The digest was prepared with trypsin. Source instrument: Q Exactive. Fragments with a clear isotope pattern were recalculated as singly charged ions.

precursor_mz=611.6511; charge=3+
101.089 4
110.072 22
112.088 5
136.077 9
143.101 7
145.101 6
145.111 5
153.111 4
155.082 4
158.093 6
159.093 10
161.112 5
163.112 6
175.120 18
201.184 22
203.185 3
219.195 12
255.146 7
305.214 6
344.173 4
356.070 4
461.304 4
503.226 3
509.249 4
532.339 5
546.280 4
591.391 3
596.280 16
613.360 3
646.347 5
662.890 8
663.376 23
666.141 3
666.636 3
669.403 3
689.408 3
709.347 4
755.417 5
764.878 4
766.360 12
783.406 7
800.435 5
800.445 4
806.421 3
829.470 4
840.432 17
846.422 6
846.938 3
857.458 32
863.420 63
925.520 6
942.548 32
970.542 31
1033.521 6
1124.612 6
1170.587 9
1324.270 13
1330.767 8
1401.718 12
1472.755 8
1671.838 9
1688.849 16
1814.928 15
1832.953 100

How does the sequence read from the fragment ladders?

From precursor m/z 611.6511 and charge 3+, the neutral mass comes to 1831.931 Da.

With water plus a proton (19.018) as the starting point, the y ladder from the C-terminus reads:
y1 175.120: +156.102 = R
y(n) 546.280: +371.160 = a gap, left open
y(n) 709.347: +163.067 = Y
y(n) 766.360: +57.013 = G
y(n) 863.420: +97.060 = P
y(n) 1033.521: +170.101 = possibly A + V, or G + L/I (order not shown)
y(n) 1170.587: +137.066 = H
Beyond the last y ion, up to the whole peptide (MH+): 662.35 = a gap, left open

b ions, from the N-terminus, starting at a proton (1.007):
b(n) 663.376: +662.369 = a gap, left open
b(n) 800.435: +137.059 = H
b(n) 857.458: +57.023 = G
b(n) 970.542: +113.084 = L/I
b(n) 1124.612: +154.070 = possibly G + P (order not shown)
b(n) 1401.718: +277.106 = possibly N + Y (order not shown)
b(n) 1472.755: +71.037 = A
Step from the final b ion to the whole peptide (MH+ - H2O): 342.17 = possibly R + W (order not shown)

Between the cleavages of b 1401.718 and y 546.280, by the precursor mass: 114.05 = N
Between the cleavages of b 1472.755 and y 175.120, by the precursor mass: 186.07 = W

Putting the steps together: [662.369]HGLPGYNAWR. This is not a full sequence. L is written for L/I.

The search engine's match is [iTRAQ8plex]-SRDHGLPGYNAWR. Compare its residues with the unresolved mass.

The gap of 662.369 is [iTRAQ8plex]-SRD, calculated 662.365.
Its calculated mass is 1831.938 Da, and the precursor gives 1831.931.

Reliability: firm, 99%
Peak annotations: 110.072: Imm-H, 112.088: Imm-R-NH3, 136.077: Imm-Y, 155.082: PG internal, 158.093: y_1-NH3, 159.093: Imm-W, 175.120: y_1, 305.214: whole tag, 344.173: y_2-NH3, 503.226: PGYNA internal, 546.280: y_4, 646.347: b_3-NH3, 663.376: b_3, 709.347: y_5, 766.360: y_6, 783.406: b_4-NH3, 800.435: b_4, 840.432: b_5-NH3, 857.458: b_5, 863.420: y_7, 942.548: a_6, 970.542: b_6, 1033.521: y_9, 1124.612: b_8, 1170.587: y_10, 1401.718: b_10, 1472.755: b_11, 1832.953: parent